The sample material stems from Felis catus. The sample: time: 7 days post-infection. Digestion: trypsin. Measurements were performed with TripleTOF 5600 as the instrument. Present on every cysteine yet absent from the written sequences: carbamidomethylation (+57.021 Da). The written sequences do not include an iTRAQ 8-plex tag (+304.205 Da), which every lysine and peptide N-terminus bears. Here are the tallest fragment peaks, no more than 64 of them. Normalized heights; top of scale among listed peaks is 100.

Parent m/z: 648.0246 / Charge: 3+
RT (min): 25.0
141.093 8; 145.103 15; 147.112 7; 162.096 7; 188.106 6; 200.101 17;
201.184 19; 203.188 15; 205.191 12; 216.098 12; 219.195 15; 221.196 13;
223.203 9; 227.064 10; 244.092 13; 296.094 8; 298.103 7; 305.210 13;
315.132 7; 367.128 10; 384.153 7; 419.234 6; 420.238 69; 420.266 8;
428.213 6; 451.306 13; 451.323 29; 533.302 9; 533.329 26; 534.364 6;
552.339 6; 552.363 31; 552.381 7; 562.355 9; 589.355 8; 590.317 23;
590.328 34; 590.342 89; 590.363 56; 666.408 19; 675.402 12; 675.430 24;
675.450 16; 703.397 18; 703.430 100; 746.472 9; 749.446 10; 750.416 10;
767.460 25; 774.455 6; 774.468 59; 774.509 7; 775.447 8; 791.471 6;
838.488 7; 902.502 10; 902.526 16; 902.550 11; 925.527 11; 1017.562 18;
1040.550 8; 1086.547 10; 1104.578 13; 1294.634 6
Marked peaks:
451.32	y1 +K
552.36	y2 +T
666.41	y3 +N
767.46	y4 +T
838.49	y5 +A
925.53	y6 +S
1040.55	y7 +D
420.24	b1 +D
533.33	b2 +L
590.34	b3 +G
703.43	b4 +L
774.47	b5 +A
902.53	b6 +Q
1017.56	b7 +D
1104.58	b8 +S
534.36	y2-H2O
749.45	y4-H2O
750.42	y4-NH3
562.36	a3
675.43	a4
746.47	a5
200.10	internal AQ
216.10	internal TN
244.09	internal QD
315.13	internal AQD
428.21	internal LAQD
Peptide call: DLGLAQDSATNTK
Estimated confidence: secure, 99%
Elemental formula: C68[13C]14H140N22[15N]2O29
Mass error: -5.6 ppm
Share of listed intensity explained: 58%
Protein match: 3-hydroxyisobutyrate dehydrogenase (HIBADH, A0ABI7XB76)
Position in protein: 285-297
Organism: Felis catus
Order taken from the database: none